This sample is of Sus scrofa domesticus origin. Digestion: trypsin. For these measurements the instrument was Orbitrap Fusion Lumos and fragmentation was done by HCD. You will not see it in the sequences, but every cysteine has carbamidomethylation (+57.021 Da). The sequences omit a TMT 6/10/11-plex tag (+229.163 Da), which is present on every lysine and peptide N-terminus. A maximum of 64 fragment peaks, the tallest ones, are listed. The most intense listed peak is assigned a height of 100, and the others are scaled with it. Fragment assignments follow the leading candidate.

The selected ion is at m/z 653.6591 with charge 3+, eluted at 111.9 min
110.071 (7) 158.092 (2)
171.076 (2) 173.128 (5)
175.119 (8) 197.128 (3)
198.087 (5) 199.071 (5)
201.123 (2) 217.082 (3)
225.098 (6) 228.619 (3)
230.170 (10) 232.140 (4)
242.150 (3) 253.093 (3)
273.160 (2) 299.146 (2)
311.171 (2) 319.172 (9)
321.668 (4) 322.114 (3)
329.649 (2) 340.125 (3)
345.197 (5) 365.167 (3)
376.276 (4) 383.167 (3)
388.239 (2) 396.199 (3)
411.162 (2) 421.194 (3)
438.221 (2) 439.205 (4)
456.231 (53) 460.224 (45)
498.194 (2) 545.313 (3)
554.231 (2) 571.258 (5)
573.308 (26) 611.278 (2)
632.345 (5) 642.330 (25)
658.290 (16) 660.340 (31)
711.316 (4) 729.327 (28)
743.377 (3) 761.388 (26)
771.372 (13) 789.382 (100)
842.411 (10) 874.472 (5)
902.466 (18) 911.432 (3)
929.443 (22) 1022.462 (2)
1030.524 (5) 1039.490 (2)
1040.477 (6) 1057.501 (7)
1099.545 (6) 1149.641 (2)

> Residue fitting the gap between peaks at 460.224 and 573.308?
The distance between the peaks is 113.084, which fits the residue mass of leucine or isoleucine (L/I), 113.084.

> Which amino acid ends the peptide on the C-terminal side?
R, arginine.

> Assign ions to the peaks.
110.07 imm H, 158.09 y1-17, 173.13 internal IS-28, 175.12 y1, 199.07 internal SE-18, 201.12 internal IS, 217.08 internal SE, 225.10 internal HS, 228.62 y4^2, 230.17 tag ion, 232.14 y2, 242.15 internal IQ, 253.09 internal DH, 319.17 y3, 322.11 internal SDH-18, 329.65 y6^2, 340.13 internal SDH, 345.20 b1, 365.17 y7^2, 411.16 internal ASDH, 438.22 y4-18, 439.21 y4-17, 456.23 y4, 460.22 b2, 545.31 a3, 554.23 y5-17, 571.26 y5, 573.31 b3, 632.35 a4, 642.33 b4-18, 658.29 y6, 660.34 b4, 711.32 y7-18, 729.33 y7, 761.39 a5, 771.37 b5-18, 789.38 b5, 842.41 y8, 874.47 a6, 902.47 b6, 911.43 y9-18, 929.44 y9, 1030.52 b7, 1039.49 y10-18, 1040.48 y10-17, 1057.50 y10, 1099.55 b8-18

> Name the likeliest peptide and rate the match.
{"DDISEIQSLASDHSGR": "99%"}

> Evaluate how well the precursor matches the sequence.
The deviation from the calculated m/z of 653.6587 is +0.5 ppm.